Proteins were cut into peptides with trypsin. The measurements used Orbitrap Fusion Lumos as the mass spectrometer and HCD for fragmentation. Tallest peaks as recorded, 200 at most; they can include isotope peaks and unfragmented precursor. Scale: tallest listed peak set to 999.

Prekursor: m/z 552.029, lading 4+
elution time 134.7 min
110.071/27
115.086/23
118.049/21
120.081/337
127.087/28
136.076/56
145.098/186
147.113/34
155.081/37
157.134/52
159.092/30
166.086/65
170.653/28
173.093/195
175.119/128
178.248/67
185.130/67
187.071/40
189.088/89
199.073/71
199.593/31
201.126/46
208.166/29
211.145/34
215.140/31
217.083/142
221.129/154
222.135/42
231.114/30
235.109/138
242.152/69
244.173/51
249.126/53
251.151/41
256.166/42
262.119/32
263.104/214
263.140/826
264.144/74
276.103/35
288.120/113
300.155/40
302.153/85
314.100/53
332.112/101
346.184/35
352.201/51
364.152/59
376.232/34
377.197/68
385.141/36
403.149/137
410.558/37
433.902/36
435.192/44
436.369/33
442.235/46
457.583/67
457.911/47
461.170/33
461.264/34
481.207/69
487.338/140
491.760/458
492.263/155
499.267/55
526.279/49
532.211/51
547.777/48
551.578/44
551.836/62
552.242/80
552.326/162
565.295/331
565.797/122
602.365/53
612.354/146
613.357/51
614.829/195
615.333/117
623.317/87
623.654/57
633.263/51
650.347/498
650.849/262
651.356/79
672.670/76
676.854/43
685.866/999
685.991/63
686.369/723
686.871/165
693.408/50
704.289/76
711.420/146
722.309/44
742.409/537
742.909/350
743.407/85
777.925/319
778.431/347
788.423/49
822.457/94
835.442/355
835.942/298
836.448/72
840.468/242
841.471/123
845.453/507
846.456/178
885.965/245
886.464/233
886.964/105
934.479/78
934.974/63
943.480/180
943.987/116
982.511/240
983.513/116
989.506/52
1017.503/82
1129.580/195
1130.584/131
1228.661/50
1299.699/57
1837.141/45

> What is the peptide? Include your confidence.
ATFDTDALAAVFHGGEDALKR
Match confidence: 99%

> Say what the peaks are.
imm. H at 110.071, imm. F at 120.081, a_2 at 145.098, b_2-H2O at 155.081, AL-CO internal at 157.134, b_2 at 173.093, y_1 at 175.119, AL internal at 185.130, DA internal at 187.071, DT-CO internal at 189.088, DT-H2O internal at 199.073, DT internal at 217.083, TF-CO internal at 221.129, TF-CO internal 13C at 222.135, TF-H2O internal at 231.114, FD-CO internal at 235.109, AAV internal at 242.152, y_4²⁺ at 244.173, TF internal at 249.126, ALA internal at 256.166, FD internal at 263.104, TDA internal at 288.120, DAL internal at 300.155, b_3-H2O at 302.153, DTD-H2O internal at 314.100, DTD internal at 332.112, TFD internal at 364.152, y_10³⁺ at 377.197, DTDA internal at 403.149, y_12³⁺ at 433.902, b_4 at 435.192, y_13³⁺ at 457.583, y_4 at 487.338, y_9²⁺ at 491.760, y_9²⁺ 13C at 492.263, p-NH3⁴⁺ at 547.777, y_10²⁺ at 565.295, y_10²⁺ 13C at 565.797, y_5 at 602.365, y_11²⁺ at 614.829, y_11²⁺ 13C at 615.333, y_12²⁺ at 650.347, y_12²⁺ 13C at 650.849, y_12²⁺ 13C2 at 651.356, y_13²⁺ at 685.866, y_13²⁺ 13C at 686.369, y_13²⁺ 13C2 at 686.871, b_7-H2O at 704.289, b_7 at 722.309, y_14²⁺ at 742.409, y_14²⁺ 13C at 742.909, y_14²⁺ 13C2 at 743.407, y_15²⁺ at 777.925, y_15²⁺ 13C at 778.431, y_7 at 788.423, y_16²⁺ at 835.442, y_16²⁺ 13C at 835.942, y_16²⁺ 13C2 at 836.448, y_8 at 845.453, y_8 13C at 846.456, y_17²⁺ at 885.965, y_17²⁺ 13C at 886.464, y_17²⁺ 13C2 at 886.964, y_18-H2O²⁺ at 934.479, y_18-H2O²⁺ 13C at 934.974, y_18²⁺ at 943.480, y_18²⁺ 13C at 943.987, y_9 at 982.511, y_9 13C at 983.513, y_10 at 1129.580, y_10 13C at 1130.584, y_11 at 1228.661, y_12 at 1299.699

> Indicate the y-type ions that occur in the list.
y1, y4, y5, y7, y8, y9, y10, y11, y12, y13, y14, y15, y16, y17 and y18.

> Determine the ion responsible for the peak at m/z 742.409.
You are looking at y_14²⁺ at m/z 742.409, which corresponds to the last 14 residues (LAAVFHGGEDALKR), charge 2+.

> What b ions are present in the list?
b2, b4 and b7.

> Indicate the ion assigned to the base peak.
At m/z 685.866 the ion is y_13²⁺, which denotes the last 13 residues (AAVFHGGEDALKR), charge 2+.